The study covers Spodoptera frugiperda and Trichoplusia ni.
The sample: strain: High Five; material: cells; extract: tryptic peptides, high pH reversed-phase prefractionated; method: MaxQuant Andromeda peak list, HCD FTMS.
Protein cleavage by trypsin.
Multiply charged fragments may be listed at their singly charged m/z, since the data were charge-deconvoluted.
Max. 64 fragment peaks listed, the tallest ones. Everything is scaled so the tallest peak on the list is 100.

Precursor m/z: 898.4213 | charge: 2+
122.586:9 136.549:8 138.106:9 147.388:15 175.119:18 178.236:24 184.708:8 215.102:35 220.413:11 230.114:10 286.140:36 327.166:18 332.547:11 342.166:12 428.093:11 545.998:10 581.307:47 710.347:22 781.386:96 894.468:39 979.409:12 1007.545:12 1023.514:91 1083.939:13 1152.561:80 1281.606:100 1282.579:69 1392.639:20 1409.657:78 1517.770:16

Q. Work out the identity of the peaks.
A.
175.119 y1
581.307 y5
710.347 y6
781.386 y7
894.468 y8
1023.514 y9
1152.561 y10
1281.606 y11
1409.657 y12
215.102 b2
286.140 b3
1392.639 y12-NH3
230.114 int(TQ)

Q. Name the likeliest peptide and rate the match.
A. VDATQEQ(deam)ELAESYGVR - 99%

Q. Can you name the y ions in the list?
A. y1, y5, y6, y7, y8, y9, y10, y11 and y12.

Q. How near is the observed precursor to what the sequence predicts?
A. theoretical_mz=898.4209; error=+0.5 ppm.

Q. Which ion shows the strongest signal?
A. The signal at m/z 1281.606 is annotated y11: the last 11 residues (EQELAESYGVR), charge 1+.